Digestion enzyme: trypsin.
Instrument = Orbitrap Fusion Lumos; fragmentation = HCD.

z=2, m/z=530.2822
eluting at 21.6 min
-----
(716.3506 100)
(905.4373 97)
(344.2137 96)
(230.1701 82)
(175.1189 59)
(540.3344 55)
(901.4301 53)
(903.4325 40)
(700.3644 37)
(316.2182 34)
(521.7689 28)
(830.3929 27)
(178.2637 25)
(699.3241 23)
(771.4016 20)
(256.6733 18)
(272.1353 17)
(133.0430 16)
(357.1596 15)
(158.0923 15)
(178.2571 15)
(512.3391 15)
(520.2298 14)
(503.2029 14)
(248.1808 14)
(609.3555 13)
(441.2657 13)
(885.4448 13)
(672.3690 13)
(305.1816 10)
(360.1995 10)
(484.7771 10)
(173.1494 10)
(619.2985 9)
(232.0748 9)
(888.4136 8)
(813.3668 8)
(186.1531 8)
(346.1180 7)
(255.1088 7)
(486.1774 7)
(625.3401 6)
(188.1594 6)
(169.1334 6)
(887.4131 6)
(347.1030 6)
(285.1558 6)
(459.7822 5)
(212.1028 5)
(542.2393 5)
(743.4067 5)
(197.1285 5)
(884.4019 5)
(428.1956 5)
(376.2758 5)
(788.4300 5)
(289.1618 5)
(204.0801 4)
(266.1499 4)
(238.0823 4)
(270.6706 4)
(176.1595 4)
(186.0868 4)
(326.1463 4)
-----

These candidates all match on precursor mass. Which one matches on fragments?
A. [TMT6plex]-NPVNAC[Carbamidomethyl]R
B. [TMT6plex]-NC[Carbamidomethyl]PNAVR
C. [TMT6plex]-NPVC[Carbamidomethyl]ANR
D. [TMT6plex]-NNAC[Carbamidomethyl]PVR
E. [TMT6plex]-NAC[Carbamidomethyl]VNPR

C - [TMT6plex]-NPVC[Carbamidomethyl]ANR. Count the b and y ions that match: 8 for A, 4 for B, 12 for C, 4 for D and 4 for E.

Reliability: secure
Marked peaks:
y1 175.1189
y2 289.1618
y3 360.1995
y4 520.2298
y5 619.2985
y6 716.3506
b1 344.2137
b2 441.2657
b3 540.3344
b4 700.3644
b5 771.4016
b6 885.4448
y1-NH3 158.0923
y2-NH3 272.1353
y4-NH3 503.2029
y6-NH3 699.3241
a1 316.2182
a3 512.3391
a4 672.3690
a5 743.4067
parent-NH3^2 521.7689
internal-PV-CO 169.1334
internal-AN 186.0868
internal-PV 197.1285
internal-C[Carbamidomethyl]A-CO 204.0801
internal-C[Carbamidomethyl]A 232.0748
internal-C[Carbamidomethyl]AN 346.1180
internal-PVC[Carbamidomethyl] 357.1596
internal-PVC[Carbamidomethyl]A 428.1956
internal-PVC[Carbamidomethyl]AN 542.2393
immonium C(cam) 133.0430
whole tag 230.1701